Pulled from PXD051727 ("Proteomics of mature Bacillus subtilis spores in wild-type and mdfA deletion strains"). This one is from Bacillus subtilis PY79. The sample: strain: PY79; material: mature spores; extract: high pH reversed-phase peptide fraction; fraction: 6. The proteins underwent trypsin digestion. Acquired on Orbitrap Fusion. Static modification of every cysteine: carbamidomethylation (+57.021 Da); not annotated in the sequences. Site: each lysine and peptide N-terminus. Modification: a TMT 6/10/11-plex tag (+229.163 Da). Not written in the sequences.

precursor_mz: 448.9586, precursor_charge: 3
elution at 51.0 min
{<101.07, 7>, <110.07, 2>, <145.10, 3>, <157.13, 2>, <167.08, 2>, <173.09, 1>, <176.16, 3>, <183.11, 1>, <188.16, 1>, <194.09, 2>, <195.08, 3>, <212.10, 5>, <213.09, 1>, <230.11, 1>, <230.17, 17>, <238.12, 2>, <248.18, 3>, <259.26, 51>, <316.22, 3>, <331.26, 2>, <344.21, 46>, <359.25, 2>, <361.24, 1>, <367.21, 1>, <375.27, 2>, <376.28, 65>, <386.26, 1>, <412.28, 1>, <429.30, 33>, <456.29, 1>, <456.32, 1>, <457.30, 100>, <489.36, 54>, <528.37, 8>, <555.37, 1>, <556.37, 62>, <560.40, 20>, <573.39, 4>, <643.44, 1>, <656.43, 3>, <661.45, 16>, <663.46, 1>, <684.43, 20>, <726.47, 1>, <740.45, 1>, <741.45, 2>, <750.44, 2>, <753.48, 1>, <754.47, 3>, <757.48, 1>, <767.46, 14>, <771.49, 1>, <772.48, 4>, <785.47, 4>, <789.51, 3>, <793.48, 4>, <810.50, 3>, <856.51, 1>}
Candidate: NIVQTAIK
Assignment confidence: firm
Not ruled out: nothing close
Calculated monoisotopic mass: 1343.8542 Da; Mass error: -0.2 ppm; Bond coverage: 7 of 7; Source protein: Glucose 1-dehydrogenase (gdh, P12310); Location: 74-81; Taxon: Bacillus subtilis; Observed mass: 1343.854 Da; Residues the ladder does not order: none
Peak identities: 101.07 -> Q immonium | 145.10 -> TA-CO internal | 173.09 -> TA internal | 212.10 -> QT-H2O internal | 230.11 -> QT internal | 230.17 -> cleaved tag | 316.22 -> a1 | 344.21 -> b1 | 359.25 -> y1-NH3 | 376.28 -> y1 | 429.30 -> a2 | 457.30 -> b2 | 489.36 -> y2 | 528.37 -> a3 | 556.37 -> b3 | 560.40 -> y3 | 643.44 -> y4-H2O | 656.43 -> a4 | 661.45 -> y4 | 684.43 -> b4 | 757.48 -> a5 | 767.46 -> b5-H2O | 771.49 -> y5-H2O | 772.48 -> y5-NH3 | 785.47 -> b5 | 789.51 -> y5 | 856.51 -> b6